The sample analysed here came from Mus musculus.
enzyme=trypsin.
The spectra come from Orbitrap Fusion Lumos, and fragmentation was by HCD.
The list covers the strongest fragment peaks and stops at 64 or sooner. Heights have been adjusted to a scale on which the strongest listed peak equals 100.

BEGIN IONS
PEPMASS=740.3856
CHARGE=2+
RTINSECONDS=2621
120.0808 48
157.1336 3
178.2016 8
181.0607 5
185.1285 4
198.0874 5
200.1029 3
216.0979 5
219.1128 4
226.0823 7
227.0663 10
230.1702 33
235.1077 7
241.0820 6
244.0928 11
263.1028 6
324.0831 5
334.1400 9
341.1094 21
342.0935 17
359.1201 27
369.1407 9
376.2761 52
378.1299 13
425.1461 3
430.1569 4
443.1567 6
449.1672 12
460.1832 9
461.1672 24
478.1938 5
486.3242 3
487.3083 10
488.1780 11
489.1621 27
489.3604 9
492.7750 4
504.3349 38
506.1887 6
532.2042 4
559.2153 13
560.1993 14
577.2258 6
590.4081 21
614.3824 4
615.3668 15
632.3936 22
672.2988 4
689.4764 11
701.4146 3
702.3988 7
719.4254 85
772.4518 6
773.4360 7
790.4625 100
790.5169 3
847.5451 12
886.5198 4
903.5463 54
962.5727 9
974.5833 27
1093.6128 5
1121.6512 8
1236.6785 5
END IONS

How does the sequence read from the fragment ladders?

Precursor neutral mass is 1478.757 Da (m/z 740.3856, charge state 2+).

Take water plus a proton (19.018) as the start and read the y series from the C-terminus:
y1 376.2761: +357.2583 = K(+229.16)
y2 504.3349: +128.0588 = Q
y3 632.3936: +128.0587 = Q
y4 719.4254: +87.0318 = S
y5 790.4625: +71.0371 = A
y6 903.5463: +113.0838 = L/I
y7 974.5833: +71.0370 = A
y8 1121.6512: +147.0679 = F
y9 1236.6785: +115.0273 = D
The whole peptide (MH+) lies 243.09 above the last y ion, matching tentatively D + Q, or E + N, or G + W, order unknown

From the N-terminus, the b series, with one proton (1.007) as its origin:
b2 244.0928: +243.0855 = tentatively D + Q, or E + N, or G + W, order unknown
b3 359.1201: +115.0273 = D
b4 506.1887: +147.0686 = F
b5 577.2258: +71.0371 = A

So far the sequence reads [gap 243.0855]DFALASQQK[+229.1629], with masses in place of the unread parts. Each L may be isoleucine.

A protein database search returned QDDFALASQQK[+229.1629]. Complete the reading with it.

Gap 243.0855 -> QD (243.086)
The peptide's calculated mass is 1478.757 Da.

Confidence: 0.99
Ions assigned: y1 (376.28) | y2 (504.33) | y3 (632.39) | y4 (719.43) | y5 (790.46) | y6 (903.55) | y7 (974.58) | y8 (1121.65) | y9 (1236.68) | b2 (244.09) | b3 (359.12) | b4 (506.19) | b5 (577.23) | y2-H2O (486.32) | y2-NH3 (487.31) | y3-H2O (614.38) | y3-NH3 (615.37) | y4-H2O (701.41) | y4-NH3 (702.40) | y5-H2O (772.45) | y5-NH3 (773.44) | y6-NH3 (886.52) | b2-H2O (226.08) | b2-NH3 (227.07) | b3-H2O (341.11) | b3-NH3 (342.09) | b4-H2O (488.18) | b4-NH3 (489.16) | b5-H2O (559.22) | b5-NH3 (560.20) | b6-H2O (672.30) | a2 (216.10) | a4 (478.19) | internal AL-CO (157.13) | internal AL (185.13) | internal FA (219.11) | internal DF-CO (235.11) | internal DF (263.10) | internal DFA (334.14) | internal DDF (378.13) | internal DDFA (449.17) | F immonium (120.08) | cleaved tag (230.17)